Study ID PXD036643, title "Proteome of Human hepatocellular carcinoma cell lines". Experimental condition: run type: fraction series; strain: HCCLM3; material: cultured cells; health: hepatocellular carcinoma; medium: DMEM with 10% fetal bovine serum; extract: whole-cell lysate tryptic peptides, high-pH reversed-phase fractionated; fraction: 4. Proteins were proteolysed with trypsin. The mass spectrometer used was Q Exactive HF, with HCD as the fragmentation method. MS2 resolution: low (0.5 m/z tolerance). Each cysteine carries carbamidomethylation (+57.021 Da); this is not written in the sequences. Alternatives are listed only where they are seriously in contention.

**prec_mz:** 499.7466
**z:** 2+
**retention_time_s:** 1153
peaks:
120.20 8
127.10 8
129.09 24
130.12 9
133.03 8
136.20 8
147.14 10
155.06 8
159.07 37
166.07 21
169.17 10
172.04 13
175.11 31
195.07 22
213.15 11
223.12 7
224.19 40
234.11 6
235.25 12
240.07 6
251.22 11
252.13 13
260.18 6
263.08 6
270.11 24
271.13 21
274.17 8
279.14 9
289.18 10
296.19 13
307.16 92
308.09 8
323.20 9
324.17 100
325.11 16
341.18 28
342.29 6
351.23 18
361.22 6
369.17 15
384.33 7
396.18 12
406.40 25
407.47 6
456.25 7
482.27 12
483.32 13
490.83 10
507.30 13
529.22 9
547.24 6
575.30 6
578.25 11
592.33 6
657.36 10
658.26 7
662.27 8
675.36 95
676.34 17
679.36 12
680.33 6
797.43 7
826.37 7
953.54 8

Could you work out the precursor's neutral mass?
997.479 Da, the result of (m/z minus 1.00728) times 2.

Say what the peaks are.
147.14 (y1); 307.16 (y2); 507.30 (y4); 578.25 (y5); 675.36 (y6); 324.17 (b2); 129.09 (y1-H2O); 289.18 (y2-H2O); 657.36 (y6-H2O); 575.30 (b5-H2O); 296.19 (a2); 490.83 (prec-H2O++); 676.34 (y6 M+1)

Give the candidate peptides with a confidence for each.
WHPATVCK [almost certain]